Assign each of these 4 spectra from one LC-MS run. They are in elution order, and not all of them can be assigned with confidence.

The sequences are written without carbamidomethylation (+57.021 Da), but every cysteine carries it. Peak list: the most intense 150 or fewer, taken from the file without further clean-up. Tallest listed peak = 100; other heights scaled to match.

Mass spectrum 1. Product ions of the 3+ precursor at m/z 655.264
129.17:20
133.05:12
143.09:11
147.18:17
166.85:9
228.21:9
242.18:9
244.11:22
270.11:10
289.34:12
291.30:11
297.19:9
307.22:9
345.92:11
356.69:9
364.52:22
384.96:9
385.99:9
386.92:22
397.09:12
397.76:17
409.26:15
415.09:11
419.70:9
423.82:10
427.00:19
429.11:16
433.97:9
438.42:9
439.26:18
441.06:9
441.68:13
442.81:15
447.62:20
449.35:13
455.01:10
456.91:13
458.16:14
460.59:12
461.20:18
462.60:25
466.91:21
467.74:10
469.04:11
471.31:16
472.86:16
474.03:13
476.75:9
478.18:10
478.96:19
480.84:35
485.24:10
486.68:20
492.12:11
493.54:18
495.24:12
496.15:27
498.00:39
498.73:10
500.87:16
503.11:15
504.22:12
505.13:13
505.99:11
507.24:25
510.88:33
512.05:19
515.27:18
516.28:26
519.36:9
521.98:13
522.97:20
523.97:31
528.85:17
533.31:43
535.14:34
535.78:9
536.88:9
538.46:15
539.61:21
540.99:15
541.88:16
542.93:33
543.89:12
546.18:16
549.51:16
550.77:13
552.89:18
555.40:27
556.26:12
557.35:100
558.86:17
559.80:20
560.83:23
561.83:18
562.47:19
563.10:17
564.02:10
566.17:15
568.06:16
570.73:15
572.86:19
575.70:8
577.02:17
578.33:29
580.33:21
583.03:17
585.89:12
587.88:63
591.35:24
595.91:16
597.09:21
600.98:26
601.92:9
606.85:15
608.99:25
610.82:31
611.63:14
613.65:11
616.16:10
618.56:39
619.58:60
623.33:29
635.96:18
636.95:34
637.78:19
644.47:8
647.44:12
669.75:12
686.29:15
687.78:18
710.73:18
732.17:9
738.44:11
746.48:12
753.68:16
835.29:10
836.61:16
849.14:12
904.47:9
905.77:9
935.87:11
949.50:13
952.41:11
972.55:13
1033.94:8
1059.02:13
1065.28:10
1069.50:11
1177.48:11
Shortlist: not identified

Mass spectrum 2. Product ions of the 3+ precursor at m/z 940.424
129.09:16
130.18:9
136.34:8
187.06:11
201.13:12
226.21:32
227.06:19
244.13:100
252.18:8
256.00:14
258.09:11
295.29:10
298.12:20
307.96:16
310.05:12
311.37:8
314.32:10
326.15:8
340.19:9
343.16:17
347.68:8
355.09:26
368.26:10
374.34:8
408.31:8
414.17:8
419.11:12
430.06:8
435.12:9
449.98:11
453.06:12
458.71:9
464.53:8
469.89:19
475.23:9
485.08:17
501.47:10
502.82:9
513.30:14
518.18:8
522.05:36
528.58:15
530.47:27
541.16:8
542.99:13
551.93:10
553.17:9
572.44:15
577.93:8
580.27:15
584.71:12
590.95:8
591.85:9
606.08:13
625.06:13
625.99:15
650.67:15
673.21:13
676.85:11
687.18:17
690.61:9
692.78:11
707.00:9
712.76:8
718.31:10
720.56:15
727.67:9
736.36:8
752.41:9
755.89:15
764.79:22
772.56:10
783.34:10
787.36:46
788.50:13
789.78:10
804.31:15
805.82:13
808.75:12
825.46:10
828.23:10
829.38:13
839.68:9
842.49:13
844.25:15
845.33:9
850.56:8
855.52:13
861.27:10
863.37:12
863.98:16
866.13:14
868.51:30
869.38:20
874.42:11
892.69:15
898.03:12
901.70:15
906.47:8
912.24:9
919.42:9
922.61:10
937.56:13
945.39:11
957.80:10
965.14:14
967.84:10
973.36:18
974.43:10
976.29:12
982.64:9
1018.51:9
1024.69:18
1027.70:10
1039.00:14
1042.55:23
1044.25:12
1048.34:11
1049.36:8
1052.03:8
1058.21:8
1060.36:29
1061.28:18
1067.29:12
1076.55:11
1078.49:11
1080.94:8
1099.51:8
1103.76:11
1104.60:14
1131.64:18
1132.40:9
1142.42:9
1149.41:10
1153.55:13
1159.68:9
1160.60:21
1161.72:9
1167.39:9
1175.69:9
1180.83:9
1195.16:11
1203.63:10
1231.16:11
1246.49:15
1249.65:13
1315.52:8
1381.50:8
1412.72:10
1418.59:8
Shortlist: {"RANSNEDGESVSS(ph)IQES(ph)PKISAQPK as its M+1 isotope": "60%", "RANSNEDGESVS(ph)SIQES(ph)PKISAQPK as its M+1 isotope": "25%", "RANSNEDGES(ph)VSSIQES(ph)PKISAQPK as its M+1 isotope": "5%"}
Positional isomers that this scan does not fully resolve.
Ions assigned (best match): 244.13 [y2], 787.36 [b7], 226.21 [y2-H2O], 868.51 [y8], 1060.36 [b10], 869.38 [y8 isotope], 973.36 [b9], 1061.28 [b10 isotope], 129.09 [a1 or y1-H2O], 1246.49 [b12], 844.25 [b8], 937.56 [y9-H3PO4], 788.50 [b7 isotope], 974.43 [b9 isotope], 1018.51 [y9-NH3], 1142.42 [b11-NH3], 845.33 [b8 isotope], 1315.52 [b13-H3PO4]

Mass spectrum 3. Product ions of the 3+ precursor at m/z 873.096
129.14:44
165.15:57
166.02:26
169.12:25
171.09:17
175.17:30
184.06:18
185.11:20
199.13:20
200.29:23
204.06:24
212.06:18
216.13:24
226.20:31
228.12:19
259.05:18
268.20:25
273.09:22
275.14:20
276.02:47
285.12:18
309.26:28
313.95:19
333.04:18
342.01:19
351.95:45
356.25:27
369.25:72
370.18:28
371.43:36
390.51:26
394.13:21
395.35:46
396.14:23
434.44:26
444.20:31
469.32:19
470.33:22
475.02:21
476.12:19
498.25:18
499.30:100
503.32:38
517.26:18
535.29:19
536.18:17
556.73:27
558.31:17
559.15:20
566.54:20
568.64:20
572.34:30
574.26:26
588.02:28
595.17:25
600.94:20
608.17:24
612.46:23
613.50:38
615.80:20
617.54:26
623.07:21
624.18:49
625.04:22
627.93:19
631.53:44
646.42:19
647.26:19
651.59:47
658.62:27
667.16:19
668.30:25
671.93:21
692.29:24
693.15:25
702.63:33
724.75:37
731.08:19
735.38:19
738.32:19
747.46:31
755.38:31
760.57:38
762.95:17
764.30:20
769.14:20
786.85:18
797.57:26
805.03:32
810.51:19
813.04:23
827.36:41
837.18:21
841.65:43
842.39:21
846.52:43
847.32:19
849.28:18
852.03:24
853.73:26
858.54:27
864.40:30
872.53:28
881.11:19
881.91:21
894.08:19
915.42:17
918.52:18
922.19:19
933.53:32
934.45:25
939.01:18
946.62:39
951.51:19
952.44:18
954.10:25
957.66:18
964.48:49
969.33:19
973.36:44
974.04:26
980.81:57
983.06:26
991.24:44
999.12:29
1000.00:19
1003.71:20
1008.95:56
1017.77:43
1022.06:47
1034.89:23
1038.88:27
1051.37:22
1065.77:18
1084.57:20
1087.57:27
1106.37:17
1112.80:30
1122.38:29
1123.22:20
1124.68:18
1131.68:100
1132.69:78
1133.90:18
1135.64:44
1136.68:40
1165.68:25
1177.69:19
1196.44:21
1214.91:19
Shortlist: {"M(ox)QNIAPSRSSEST(ph)PTSGPPLLPPR as its M+1 isotope": "35%", "M(ox)QNIAPSRS(ph)SESTPTSGPPLLPPR as its M+1 isotope": "20%", "M(ox)QNIAPSRSS(ph)ESTPTSGPPLLPPR as its M+1 isotope": "20%", "M(ox)QNIAPSRSSES(ph)TPTSGPPLLPPR as its M+1 isotope": "15%"}
Positional isomers that this scan does not fully resolve.
Ions assigned (best match): 1131.68 [y11], 1132.69 [y11 isotope], 369.25 [y3], 276.02 [b2], 1022.06 [y19²⁺], 973.36 [y18²⁺ or y19-H3PO4²⁺], 846.52 [y8], 503.32 [b4], 933.53 [y9], 175.17 [y1], 574.26 [b5], 852.03 [y16²⁺], 842.39 [b15²⁺]

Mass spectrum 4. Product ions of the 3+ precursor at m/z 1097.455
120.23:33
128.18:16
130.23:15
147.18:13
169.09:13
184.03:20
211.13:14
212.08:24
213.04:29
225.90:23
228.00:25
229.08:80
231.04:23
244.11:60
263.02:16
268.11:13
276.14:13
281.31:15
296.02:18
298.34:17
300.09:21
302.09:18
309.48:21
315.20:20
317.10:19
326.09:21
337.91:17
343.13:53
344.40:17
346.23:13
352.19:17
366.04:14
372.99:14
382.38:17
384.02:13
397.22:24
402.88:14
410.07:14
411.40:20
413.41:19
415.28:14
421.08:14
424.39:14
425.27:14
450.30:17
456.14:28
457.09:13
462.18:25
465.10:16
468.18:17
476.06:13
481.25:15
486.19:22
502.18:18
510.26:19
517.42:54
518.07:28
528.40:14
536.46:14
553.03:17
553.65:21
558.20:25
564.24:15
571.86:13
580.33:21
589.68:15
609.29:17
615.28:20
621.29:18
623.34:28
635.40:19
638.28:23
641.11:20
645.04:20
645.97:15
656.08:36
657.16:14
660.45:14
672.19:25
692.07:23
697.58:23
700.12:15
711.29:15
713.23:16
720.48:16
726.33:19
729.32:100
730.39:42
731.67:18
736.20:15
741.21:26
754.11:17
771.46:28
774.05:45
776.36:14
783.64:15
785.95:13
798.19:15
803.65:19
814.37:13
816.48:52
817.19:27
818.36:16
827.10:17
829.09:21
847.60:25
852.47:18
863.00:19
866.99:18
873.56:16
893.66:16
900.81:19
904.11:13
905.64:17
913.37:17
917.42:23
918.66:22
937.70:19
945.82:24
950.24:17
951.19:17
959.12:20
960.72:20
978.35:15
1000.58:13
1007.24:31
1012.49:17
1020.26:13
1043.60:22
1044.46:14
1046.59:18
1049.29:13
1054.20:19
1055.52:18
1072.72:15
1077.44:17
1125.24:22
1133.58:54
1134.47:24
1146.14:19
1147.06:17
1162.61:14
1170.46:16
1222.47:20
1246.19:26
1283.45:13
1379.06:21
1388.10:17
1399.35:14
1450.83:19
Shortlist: {"NNNINSNSDDDDDEFGDFQSETSPDTTAPK as its M+1 isotope": "90%"}
Mods: none; Formula: C132H193N37O62; Calculated monoisotopic mass: 3288.3087 Da; Backbone bonds with an ion: 13 of 29; Residues whose order the peaks leave open: N5-N7, S8-Q19, P24-D25
Ions assigned: 729.32 [y7], 229.08 [b2], 244.11 [y2], 517.42 [y5], 1133.58 [y11], 343.13 [b3], 816.48 [y8], 730.39 [y7 isotope], 120.23 [imm F], 771.46 [b7], 456.14 [b4], 1134.47 [y11 isotope], 917.42 [y9], 315.20 [y3], 1046.59 [y10], 211.13 [b2-H2O], 147.18 [y1]

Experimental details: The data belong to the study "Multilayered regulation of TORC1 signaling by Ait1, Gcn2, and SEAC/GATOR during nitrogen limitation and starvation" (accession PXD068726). Source organism: Saccharomyces cerevisiae. The study examines how the TORC1 regulators Ait1, Gcn2 and SEAC/GATOR tune TORC1 signalling in budding yeast as cells shift from glutamine to proline medium and then to complete nitrogen starvation. Phosphoproteomics, with total protein measured from the enrichment flow-through, is compared across mutant strains and nitrogen conditions. Digestion of the proteins employed trypsin. MS instrument: Orbitrap Fusion Lumos. Low-resolution MS/MS; allow 0.5 m/z on fragment masses.